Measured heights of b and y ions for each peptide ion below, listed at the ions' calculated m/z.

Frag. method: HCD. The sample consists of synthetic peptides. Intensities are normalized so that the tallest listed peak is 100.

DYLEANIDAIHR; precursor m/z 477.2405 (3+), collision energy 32
(175.119,39.4) = y1
(248.653,2.6) = y4++
(279.098,43.6) = b2
(306.167,4.2) = y5++
(312.178,28.8) = y2
(362.709,5.5) = y6++
(392.182,3.6) = b3
(419.730,12.0) = y7++
(425.262,15.3) = y3
(455.249,16.7) = y8++
(496.299,45.7) = y4
(519.770,11.6) = y9++
(521.224,2.3) = b4
(576.312,12.0) = y10++
(611.326,100.0) = y5
(724.410,28.9) = y6
(838.453,25.9) = y7
(909.490,42.6) = y8
(1038.533,7.2) = y9

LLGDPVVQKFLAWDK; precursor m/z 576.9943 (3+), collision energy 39
(147.113,100.0) = y1
(227.175,95.2) = b2
(262.140,97.4) = y2
(284.197,14.2) = b3
(448.219,58.1) = y3
(454.255,9.1) = y7++
(518.285,8.9) = y8++
(519.256,81.6) = y4
(567.819,25.0) = y9++
(617.353,18.3) = y10++
(632.340,40.1) = y5
(665.880,77.2) = y11++
(751.904,48.2) = y13++
(779.409,82.7) = y6
(808.446,18.5) = y14++
(907.504,62.6) = y7
(1035.562,45.9) = y8
(1134.631,71.6) = y9
(1233.699,13.5) = y10
(1330.752,7.9) = y11

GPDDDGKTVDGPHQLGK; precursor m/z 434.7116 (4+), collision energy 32
(147.113,49.5) = y1
(155.081,38.5) = b2
(204.134,29.8) = y2
(270.108,11.5) = b3
(291.672,9.9) = y5++
(317.218,12.0) = y3
(340.198,16.7) = y6++
(368.709,94.2) = y7++
(412.895,53.9) = y12+++
(426.222,47.1) = y8++
(445.277,11.5) = y4
(451.237,31.8) = y13+++
(475.756,18.2) = y9++
(489.579,20.9) = y14+++
(500.162,9.6) = b5
(526.280,46.3) = y10++
(527.922,100.0) = y15+++
(560.273,16.9) = y16+++
(582.336,14.1) = y5
(618.838,21.6) = y12++
(676.352,19.1) = y13++
(736.410,20.6) = y7
(851.437,21.4) = y8

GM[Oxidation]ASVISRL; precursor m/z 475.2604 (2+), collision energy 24
(132.102,12.4) = y1
(205.064,46.9) = b2
(276.101,22.3) = b3
(288.203,2.1) = y2
(294.197,1.8) = y5++
(363.133,7.3) = b4
(375.235,18.0) = y3
(409.713,10.8) = b8++
(446.750,6.5) = y8++
(462.202,5.8) = b5
(488.319,47.0) = y4
(587.388,27.4) = y5
(674.420,52.7) = y6
(745.457,100.0) = y7
(818.419,13.4) = b8

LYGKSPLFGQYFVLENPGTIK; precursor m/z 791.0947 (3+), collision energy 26
(147.113,5.6) = y1
(260.197,5.2) = y2
(277.155,17.1) = b2
(334.176,2.4) = b3
(361.245,2.8) = y3
(418.266,1.8) = y4
(436.248,2.2) = y8++
(453.758,1.6) = b8++
(462.271,4.4) = b4
(482.269,1.9) = b9++
(485.782,3.2) = y9++
(515.319,40.9) = y5
(546.298,20.4) = b10++
(549.303,8.3) = b5
(559.316,2.5) = y10++
(627.830,24.6) = b11++
(629.362,36.9) = y6
(640.848,2.9) = y11++
(646.356,3.5) = b6
(701.364,10.5) = b12++
(733.388,1.1) = y13++
(750.898,7.7) = b13++
(758.404,63.9) = y7
(806.922,0.9) = y14++
(807.440,3.1) = b14++
(871.488,100.0) = y8
(871.961,1.7) = b15++
(906.508,14.0) = b8
(911.991,2.4) = y16++
(955.507,3.1) = y17++
(963.530,7.2) = b9
(970.557,65.0) = y9
(1048.065,14.3) = y19++
(1056.544,1.1) = b19++
(1091.588,27.1) = b10
(1117.625,50.0) = y10
(1129.596,4.3) = y20++
(1254.652,13.4) = b11
(1280.688,13.3) = y11
(1401.720,5.8) = b12
(1465.769,2.3) = y13
(1500.789,3.1) = b13

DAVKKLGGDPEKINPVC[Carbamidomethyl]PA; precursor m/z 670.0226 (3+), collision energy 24
(187.108,100.0) = y2
(286.140,1.2) = b3
(347.138,41.6) = y3
(442.745,14.1) = b9++
(542.330,1.9) = b5
(543.260,4.0) = y5
(555.793,1.4) = b11++
(562.792,2.9) = y10++
(619.841,1.5) = b12++
(655.414,2.6) = b6
(657.302,0.6) = y6
(676.383,2.4) = b13++
(733.404,13.1) = b14++
(781.930,2.9) = b15++
(797.917,2.6) = y15++
(831.465,51.3) = b16++
(861.964,1.9) = y16++
(884.484,9.7) = b9
(898.482,1.7) = y8
(911.480,96.9) = b17++
(911.498,96.9) = y17++
(1110.579,1.0) = b11
(1124.577,3.0) = y10

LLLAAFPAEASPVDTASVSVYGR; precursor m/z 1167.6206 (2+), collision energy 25
(175.119,1.1) = y1
(227.175,7.8) = b2
(232.140,5.9) = y2
(340.259,8.9) = b3
(395.204,11.9) = y3
(411.297,10.2) = b4
(482.334,29.1) = b5
(494.272,2.8) = y4
(581.304,20.0) = y5
(625.822,0.4) = y12++
(629.402,54.2) = b6
(669.338,0.4) = y13++
(680.373,2.8) = y6
(726.455,3.2) = b7
(767.405,5.9) = y7
(769.378,0.5) = y15++
(797.492,2.4) = b8
(804.897,0.2) = y16++
(838.442,3.4) = y8
(853.423,37.3) = y17++
(926.535,6.4) = b9
(926.957,27.8) = y18++
(939.489,7.5) = y9
(962.476,2.0) = y19++
(997.572,6.1) = b10
(997.995,2.1) = y20++
(1054.516,7.2) = y10
(1054.537,7.2) = y21++
(1084.604,6.0) = b11
(1111.079,0.3) = y22++
(1153.585,0.7) = y11
(1250.638,31.4) = y12
(1280.725,0.8) = b13
(1337.670,23.8) = y13
(1395.752,0.4) = b14
(1408.707,16.6) = y14
(1496.800,0.4) = b15
(1537.749,6.4) = y15
(1567.837,0.5) = b16
(1608.786,5.3) = y16
(1654.869,0.3) = b17
(1705.839,100.0) = y17
(1753.937,1.2) = b18
(1840.969,0.3) = b19
(1852.908,10.3) = y18
(1923.945,3.8) = y19
(1940.037,0.2) = b20
(1994.982,0.8) = y20

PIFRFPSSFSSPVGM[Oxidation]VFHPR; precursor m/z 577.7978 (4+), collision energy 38
(175.119,29.2) = y1
(205.119,7.8) = y3++
(211.144,25.5) = b2
(257.660,6.7) = b4++
(272.172,100.0) = y2
(278.653,6.6) = y4++
(287.146,5.2) = y7+++
(328.187,6.2) = y5++
(331.195,10.1) = b5++
(352.520,8.9) = y9+++
(358.213,3.3) = b3
(379.721,2.8) = b6++
(401.705,3.2) = y6++
(409.231,53.5) = y3
(423.237,9.0) = b7++
(430.216,14.7) = y7++
(466.753,13.9) = b8++
(479.750,8.4) = y8++
(514.314,14.0) = b4
(528.276,37.3) = y9++
(540.287,11.6) = b9++
(556.299,90.5) = y4
(571.792,6.3) = y10++
(583.803,12.4) = b10++
(615.308,2.1) = y11++
(627.319,7.9) = b11++
(655.367,51.0) = y5
(661.382,17.9) = b5
(675.846,2.1) = b12++
(725.380,1.9) = b13++
(753.891,2.9) = b14++
(802.403,9.1) = y6
(845.467,10.9) = b7
(859.424,52.5) = y7
(932.499,28.4) = b8
(958.493,14.4) = y8
(1055.546,10.1) = y9
(1079.567,11.1) = b9
(1142.578,2.3) = y10
(1166.599,7.2) = b10
(1253.631,10.3) = b11

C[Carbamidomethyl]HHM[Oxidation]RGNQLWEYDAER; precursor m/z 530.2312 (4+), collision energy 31
(175.119,15.4) = y1
(298.097,22.9) = b2
(304.162,7.8) = y2
(327.148,1.7) = y5++
(346.477,2.8) = b8+++
(375.199,44.3) = y3
(435.156,1.9) = b3
(455.182,11.9) = b7++
(490.226,51.5) = y4
(519.211,100.0) = b8++
(575.753,63.3) = b9++
(653.289,65.4) = y5
(653.296,65.4) = y15+++
(668.793,20.4) = b10++
(733.314,19.2) = b11++
(782.332,44.8) = y6
(968.411,17.0) = y7

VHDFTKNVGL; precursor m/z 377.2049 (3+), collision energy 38
(132.102,79.5) = y1
(189.123,15.2) = y2
(237.135,100.0) = b2
(352.162,68.9) = b3
(421.711,3.6) = b7++
(499.230,16.1) = b4
(530.330,2.4) = y5
(600.278,12.5) = b5
(728.373,6.4) = b6

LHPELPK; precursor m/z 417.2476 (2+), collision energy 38
(147.113,39.2) = y1
(244.166,100.0) = y2
(251.150,92.5) = b2
(292.176,3.4) = y5++
(357.250,22.1) = y3
(360.706,7.3) = y6++
(477.246,13.2) = b4
(486.292,4.1) = y4
(583.345,35.6) = y5
(590.330,2.7) = b5

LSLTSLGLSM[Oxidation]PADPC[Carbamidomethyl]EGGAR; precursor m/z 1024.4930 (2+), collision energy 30
(175.119,3.2) = y1
(201.123,5.7) = b2
(246.156,0.6) = y2
(303.178,1.4) = y3
(314.207,1.5) = b3
(360.199,9.7) = y4
(415.255,4.9) = b4
(489.242,2.3) = y5
(502.287,3.5) = b5
(515.225,1.9) = y10++
(588.742,0.7) = y11++
(615.371,1.8) = b6
(649.272,1.2) = y6
(672.393,4.5) = b7
(746.325,100.0) = y7
(773.853,1.4) = y15++
(785.477,1.7) = b8
(861.352,8.4) = y8
(932.389,1.5) = y9
(1019.544,1.5) = b10
(1029.442,55.0) = y10
(1176.477,10.9) = y11
(1263.509,17.7) = y12
(1376.593,4.2) = y13
(1433.615,16.3) = y14
(1546.699,2.9) = y15
(1633.731,2.5) = y16